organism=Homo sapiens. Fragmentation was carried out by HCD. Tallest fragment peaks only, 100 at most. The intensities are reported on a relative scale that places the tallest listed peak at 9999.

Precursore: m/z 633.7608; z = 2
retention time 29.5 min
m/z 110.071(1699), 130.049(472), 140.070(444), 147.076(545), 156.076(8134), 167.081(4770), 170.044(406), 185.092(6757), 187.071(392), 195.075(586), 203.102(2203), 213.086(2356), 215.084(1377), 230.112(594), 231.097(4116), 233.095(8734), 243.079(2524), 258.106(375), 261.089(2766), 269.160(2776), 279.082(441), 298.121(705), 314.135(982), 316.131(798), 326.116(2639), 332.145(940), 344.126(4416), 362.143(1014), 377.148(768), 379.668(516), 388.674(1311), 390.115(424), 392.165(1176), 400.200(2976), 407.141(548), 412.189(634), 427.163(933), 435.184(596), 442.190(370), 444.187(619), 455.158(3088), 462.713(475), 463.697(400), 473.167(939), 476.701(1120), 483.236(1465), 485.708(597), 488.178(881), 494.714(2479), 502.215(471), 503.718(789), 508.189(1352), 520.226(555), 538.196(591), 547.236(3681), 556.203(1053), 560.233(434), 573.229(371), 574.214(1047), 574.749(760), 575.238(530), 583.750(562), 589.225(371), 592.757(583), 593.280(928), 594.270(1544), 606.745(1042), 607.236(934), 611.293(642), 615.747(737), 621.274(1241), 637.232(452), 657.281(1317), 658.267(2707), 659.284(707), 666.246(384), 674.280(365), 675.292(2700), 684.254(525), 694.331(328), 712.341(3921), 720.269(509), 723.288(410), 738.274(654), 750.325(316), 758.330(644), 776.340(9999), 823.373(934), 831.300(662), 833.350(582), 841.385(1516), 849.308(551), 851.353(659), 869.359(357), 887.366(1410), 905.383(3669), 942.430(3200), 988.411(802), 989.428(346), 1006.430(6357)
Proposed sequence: EMTETQM[+15.9949]MIH - 98%
Modifications: oxidation on M7 | Molecular formula: C50H83N13O19S3 | Monoisotopic mass: 1265.5090 Da | Precursor error: -1.6 ppm | Share of listed intensity explained: 66% | Protein match: G-protein coupled receptor 183 (GPR183, P32249) | Species: Homo sapiens | Precursor neutral mass: 1265.507 Da | Order taken from the database: E1-M2
Annotated peaks: 110.071 (immonium H) | 156.076 (y1) | 203.102 (int(TE-CO)) | 213.086 (int(TE-H2O)) | 230.112 (int(TQ)) | 231.097 (int(TE)) | 233.095 (a2) | 243.079 (b2-H2O) | 261.089 (b2) | 269.160 (y2) | 279.082 (int(M[+15.9949]M)) | 314.135 (int(TET-H2O)) | 332.145 (int(TET)) | 344.126 (b3-H2O) | 377.148 (int(TQM[+15.9949])) | 379.668 (y6-H2O++) | 388.674 (y6++) | 392.165 (int(M[+15.9949]MI)) | 400.200 (y3) | 407.141 (int(QM[+15.9949]M)) | 444.187 (y7-H2O++) | 473.167 (b4-H2O) | 483.236 (y4-CH4SO) | 494.714 (y8-H2O++) | 503.718 (y8++) | 508.189 (int(TQM[+15.9949]M)) | 520.226 (int(QM[+15.9949]MI)) | 547.236 (y4) | 560.233 (y9-H2O++) | 574.214 (b5-H2O) | 611.293 (y5-CH4SO) | 658.267 (y5-NH3) | 675.292 (y5) | 712.341 (y6-CH4SO) | 758.330 (y6-H2O) | 776.340 (y6) | 841.385 (y7-CH4SO) | 849.308 (b7-H2O) | 887.366 (y7-H2O) | 905.383 (y7) | 942.430 (y8-CH4SO) | 988.411 (y8-H2O) | 1006.430 (y8)